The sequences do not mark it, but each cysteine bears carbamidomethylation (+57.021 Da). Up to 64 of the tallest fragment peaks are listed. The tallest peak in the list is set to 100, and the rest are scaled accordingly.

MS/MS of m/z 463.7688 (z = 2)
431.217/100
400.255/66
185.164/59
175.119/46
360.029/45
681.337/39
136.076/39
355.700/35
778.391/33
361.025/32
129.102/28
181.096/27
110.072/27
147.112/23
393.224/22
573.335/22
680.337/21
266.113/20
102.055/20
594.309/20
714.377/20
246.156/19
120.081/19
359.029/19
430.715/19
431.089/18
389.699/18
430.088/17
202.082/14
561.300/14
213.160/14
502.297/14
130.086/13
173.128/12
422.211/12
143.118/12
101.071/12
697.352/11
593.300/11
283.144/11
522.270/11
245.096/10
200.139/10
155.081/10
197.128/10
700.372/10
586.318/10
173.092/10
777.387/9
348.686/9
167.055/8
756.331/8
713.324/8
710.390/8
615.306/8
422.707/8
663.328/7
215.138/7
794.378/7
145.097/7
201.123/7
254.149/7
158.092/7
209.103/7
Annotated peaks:
- y1 +K, 147.11
- y4 +PGV, 400.26
- y6 +AD, 586.32
- y7 +Q, 714.38
- b2 +VI, 213.16
- y1-H2O, 129.10
- y1-NH3, 130.09
- y7-NH3, 697.35
- y7-H2O++, 348.69
- a2, 185.16
- immonium Q, 101.07
Putative peptide: VIQADPGVK
Posterior probability: 98%
Modifications: none; Formula: C41H71N11O13; Theoretical neutral mass: 925.5233 Da; Intensity explained: 22%; Bonds covered: 4 of 8; From protein: Elongation factor P (AXG93_3158s1010, A0A176VM00); Precursor neutral mass: 925.523 Da
Likely also present: M[Oxidation]PSAEFAR (2+, m/z 462.72): y1 175.12, b2 245.10, y2 246.16, y3 393.22, y4 522.27, y5 593.30, y6 680.34, y7 777.39

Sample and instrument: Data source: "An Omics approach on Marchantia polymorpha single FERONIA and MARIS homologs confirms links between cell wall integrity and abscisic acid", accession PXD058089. The sample was prepared from Marchantia polymorpha. Recorded for this sample: run type: fraction series; material: thallus with rhizoids; pooled conditions: Tak-1, Tak-2, Mpfer-1, Mpmri-1; extract: strong cation exchange fractionation; fraction: SCX fraction 6. Digested with trypsin. Fragment spectra were generated by HCD and measured on Q Exactive Plus.